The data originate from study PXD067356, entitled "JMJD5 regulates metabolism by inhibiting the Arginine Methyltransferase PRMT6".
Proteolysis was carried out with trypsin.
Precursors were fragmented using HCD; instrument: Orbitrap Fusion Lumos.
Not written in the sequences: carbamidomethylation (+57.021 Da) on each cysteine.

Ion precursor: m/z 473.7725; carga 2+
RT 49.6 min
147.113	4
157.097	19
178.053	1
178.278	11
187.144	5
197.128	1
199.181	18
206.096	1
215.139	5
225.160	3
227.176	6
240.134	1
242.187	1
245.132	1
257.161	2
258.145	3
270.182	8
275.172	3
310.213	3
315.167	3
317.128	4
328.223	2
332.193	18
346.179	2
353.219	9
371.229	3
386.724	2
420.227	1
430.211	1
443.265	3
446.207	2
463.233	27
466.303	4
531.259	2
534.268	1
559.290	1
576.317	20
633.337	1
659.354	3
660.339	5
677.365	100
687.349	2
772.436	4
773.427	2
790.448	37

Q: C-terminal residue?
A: The residue is lysine (K).

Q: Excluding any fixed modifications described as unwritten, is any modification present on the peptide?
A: Yes, modified as follows: carbamylation on the N-terminus.

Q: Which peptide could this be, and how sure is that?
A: [Carbamyl]-LITLMGQK
Chance of being right: 85%

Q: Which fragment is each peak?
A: {"y1": 147.11, "b1": 157.10, "internal-IT-CO": 187.14, "internal-IT-H2O": 197.13, "internal-IT": 215.14, "a2": 242.19, "internal-LM": 245.13, "y2-H2O": 257.16, "y2-NH3": 258.15, "b2": 270.18, "y2": 275.17, "internal-ITL-H2O": 310.21, "y3-NH3": 315.17, "internal-MGQ": 317.13, "internal-ITL": 328.22, "y3": 332.19, "internal-TLM": 346.18, "b3-H2O": 353.22, "b3": 371.23, "y7-H2O²⁺": 386.72, "internal-LMGQ": 430.21, "y4-NH3": 446.21, "y4": 463.23, "b4-H2O": 466.30, "y5-NH3": 559.29, "y5": 576.32, "y6-H2O": 659.35, "y6-NH3": 660.34, "y6": 677.37, "y7-H2O": 772.44, "y7-NH3": 773.43, "y7": 790.45}